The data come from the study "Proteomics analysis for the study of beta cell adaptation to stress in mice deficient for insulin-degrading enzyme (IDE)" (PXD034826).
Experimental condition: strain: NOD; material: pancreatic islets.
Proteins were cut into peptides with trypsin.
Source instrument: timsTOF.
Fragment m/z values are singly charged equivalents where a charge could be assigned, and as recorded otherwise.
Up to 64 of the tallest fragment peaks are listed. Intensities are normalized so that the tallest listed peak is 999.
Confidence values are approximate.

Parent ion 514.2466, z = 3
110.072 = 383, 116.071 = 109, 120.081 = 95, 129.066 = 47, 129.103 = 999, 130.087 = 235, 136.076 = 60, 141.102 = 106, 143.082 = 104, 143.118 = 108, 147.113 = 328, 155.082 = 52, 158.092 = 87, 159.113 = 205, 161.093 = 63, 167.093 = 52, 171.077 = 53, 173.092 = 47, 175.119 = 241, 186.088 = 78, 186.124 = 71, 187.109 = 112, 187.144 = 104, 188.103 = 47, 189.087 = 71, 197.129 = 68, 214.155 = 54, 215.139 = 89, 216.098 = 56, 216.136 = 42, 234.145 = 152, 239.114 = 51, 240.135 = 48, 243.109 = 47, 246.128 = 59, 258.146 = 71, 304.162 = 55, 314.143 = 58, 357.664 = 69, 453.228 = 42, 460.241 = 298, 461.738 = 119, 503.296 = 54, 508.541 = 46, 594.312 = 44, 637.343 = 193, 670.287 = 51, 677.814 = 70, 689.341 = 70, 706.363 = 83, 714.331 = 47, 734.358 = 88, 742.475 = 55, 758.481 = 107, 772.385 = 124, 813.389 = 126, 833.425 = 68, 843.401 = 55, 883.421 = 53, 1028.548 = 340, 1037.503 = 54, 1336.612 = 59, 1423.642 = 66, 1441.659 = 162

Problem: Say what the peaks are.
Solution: y1 = 147.11, y2 = 234.15, y4 = 460.24, y8 = 772.39, y10 = 1037.50, y13(2+) = 677.81, y14 = 1441.66, b2 = 187.11, y1-H2O = 129.10, y1-NH3 = 130.09, y2-H2O = 216.14, y3-H2O(2+) = 173.09, y9-NH3 = 883.42, y13-H2O = 1336.61, y14-H2O = 1423.64, a2 = 159.11, H immonium = 110.07

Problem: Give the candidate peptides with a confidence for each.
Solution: VSSETHQGPGTPESK
Assignment confidence: very high

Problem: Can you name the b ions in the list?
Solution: b2.

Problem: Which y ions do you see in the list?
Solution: y1, y2, y4, y8, y10, y13 and y14.

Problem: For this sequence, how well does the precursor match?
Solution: The error is +0.9 ppm, given a calculated m/z of 514.2461.